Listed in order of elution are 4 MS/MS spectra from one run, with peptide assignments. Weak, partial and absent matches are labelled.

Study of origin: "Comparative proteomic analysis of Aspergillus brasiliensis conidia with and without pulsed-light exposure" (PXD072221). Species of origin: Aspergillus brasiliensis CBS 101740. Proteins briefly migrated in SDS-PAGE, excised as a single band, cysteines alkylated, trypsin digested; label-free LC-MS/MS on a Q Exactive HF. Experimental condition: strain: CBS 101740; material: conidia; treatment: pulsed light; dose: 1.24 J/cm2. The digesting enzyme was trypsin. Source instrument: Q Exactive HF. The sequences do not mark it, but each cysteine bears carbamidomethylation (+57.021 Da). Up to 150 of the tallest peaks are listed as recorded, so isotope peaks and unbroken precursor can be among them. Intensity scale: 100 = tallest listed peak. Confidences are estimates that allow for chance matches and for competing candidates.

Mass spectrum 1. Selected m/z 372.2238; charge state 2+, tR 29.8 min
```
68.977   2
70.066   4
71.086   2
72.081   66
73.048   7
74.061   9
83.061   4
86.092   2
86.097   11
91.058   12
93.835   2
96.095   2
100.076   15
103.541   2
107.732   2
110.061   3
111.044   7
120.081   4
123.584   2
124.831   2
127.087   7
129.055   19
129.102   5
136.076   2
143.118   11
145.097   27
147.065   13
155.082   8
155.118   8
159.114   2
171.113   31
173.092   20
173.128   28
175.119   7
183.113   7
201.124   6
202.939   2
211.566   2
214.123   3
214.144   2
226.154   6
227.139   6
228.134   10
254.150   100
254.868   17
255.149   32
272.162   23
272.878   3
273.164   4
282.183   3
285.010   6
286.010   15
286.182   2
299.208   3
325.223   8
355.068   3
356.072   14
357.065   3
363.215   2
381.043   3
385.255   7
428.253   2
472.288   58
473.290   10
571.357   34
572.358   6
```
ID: not identified

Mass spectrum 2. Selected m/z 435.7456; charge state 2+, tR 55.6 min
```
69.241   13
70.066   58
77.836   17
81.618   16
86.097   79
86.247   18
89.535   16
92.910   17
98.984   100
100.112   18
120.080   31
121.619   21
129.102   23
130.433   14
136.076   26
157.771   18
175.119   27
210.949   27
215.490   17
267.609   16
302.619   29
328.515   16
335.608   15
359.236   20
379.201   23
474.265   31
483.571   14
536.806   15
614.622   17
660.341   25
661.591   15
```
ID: LPWDLAR
Match confidence: highly likely
Precursor error: +0.8 ppm; Residues the ladder does not order: L5-A6
What each peak is:
mz,ion
175.119,y1
359.236,y3
474.265,y4
660.341,y5
379.201,y6²⁺
70.066,imm P
86.097,imm L/I

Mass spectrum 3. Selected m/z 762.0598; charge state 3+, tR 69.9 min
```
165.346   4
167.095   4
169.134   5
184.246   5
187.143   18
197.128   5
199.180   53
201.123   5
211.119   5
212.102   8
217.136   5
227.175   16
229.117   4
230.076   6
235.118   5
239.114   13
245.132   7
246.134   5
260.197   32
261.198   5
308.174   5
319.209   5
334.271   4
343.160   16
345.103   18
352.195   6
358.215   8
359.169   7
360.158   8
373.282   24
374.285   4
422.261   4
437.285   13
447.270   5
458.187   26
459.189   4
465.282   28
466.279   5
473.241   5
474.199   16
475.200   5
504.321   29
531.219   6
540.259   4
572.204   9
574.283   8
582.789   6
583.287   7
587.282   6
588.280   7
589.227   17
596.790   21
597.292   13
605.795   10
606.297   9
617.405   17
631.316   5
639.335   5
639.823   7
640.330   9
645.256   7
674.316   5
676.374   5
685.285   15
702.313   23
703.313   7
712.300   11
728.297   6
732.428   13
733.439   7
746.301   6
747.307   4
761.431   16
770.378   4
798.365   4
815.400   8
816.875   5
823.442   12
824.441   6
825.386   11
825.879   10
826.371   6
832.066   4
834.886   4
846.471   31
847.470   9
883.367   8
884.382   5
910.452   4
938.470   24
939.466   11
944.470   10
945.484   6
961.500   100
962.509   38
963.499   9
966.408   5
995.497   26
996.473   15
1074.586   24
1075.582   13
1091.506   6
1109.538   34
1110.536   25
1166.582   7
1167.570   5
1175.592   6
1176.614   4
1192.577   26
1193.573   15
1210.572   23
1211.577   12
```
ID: IITHPNFNGNTLDNDIMLIK isolated at M+1
Match confidence: highly likely
Residues the ladder does not order: T3-H4, P5-N6, N8-T11, I19-K20
What each peak is:
mz,ion
260.197,y2
373.282,y3
187.143,y3²⁺
504.321,y4
617.405,y5
732.428,y6
846.471,y7
961.500,y8
1074.586,y9
227.175,b2
465.282,b4
676.374,b6
823.442,b7
944.470,y8-NH3
447.270,b4-H2O
1192.577,b11-NH3
596.790,b11-NH3²⁺
825.386,b15-NH3²⁺
199.180,a2
437.285,a4
201.123,int LD-CO
211.119,int TH-CO
212.102,int PN
217.136,int IM-CO
229.117,int LD
230.076,int DN
235.118,int HP
239.114,int TH
245.132,int IM
343.160,int LDN
345.103,int DND
352.195,int ITH
358.215,int IML
359.169,int PNF
360.158,int DIM
458.187,int LDND
473.241,int DIML
474.199,int NDIM
261.198,y2+i
374.285,y3+i
459.189,int LDND+i
475.200,int NDIM+i
597.292,b11-NH3²⁺+i
824.441,b7+i
847.470,y7+i
962.509,y8+i
1075.582,y9+i
1193.573,b11-NH3+i

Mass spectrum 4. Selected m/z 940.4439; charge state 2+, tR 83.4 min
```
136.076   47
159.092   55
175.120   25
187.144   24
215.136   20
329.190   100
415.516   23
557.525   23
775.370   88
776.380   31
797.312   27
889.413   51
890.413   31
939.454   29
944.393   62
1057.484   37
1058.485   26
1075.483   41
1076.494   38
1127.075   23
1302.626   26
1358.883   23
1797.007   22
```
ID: none found